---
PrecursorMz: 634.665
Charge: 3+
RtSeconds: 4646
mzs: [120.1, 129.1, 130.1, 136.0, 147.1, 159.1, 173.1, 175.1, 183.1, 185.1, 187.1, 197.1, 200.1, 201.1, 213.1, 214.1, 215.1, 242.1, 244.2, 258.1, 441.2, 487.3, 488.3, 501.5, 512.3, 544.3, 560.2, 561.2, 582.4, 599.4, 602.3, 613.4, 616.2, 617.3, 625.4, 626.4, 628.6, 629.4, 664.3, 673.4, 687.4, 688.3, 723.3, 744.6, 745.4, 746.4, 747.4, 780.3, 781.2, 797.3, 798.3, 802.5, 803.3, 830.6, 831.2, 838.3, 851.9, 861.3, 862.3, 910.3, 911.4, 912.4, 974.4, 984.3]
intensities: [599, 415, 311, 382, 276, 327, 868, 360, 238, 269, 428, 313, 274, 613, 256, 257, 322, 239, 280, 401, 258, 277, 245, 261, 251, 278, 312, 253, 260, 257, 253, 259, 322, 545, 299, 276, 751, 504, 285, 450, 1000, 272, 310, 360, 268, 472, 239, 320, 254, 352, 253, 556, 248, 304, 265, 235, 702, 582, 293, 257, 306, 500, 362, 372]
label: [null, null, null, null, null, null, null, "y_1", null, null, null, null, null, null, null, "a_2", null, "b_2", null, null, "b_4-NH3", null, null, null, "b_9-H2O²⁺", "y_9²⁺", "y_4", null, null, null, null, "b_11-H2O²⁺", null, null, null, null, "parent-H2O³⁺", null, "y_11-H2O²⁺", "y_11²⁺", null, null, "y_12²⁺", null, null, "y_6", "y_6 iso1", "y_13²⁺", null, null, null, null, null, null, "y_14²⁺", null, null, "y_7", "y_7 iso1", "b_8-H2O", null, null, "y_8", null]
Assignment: QLTDVEELLDSVQEKR (confidence 99%)
Intensity explained: 29%
Source protein: Dystonin-like (A0A913WYD5)
Order taken from the database: Q1-L2, S11-V12, Q13-K15

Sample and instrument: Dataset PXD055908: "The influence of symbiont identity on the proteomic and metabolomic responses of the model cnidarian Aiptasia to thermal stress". Derived from Exaiptasia diaphana. Sample conditions: material: host tissue fraction (symbionts removed). Proteolysis: trypsin. Setup: Orbitrap Fusion Lumos, HCD. Fragment m/z values are accurate only to about 0.5.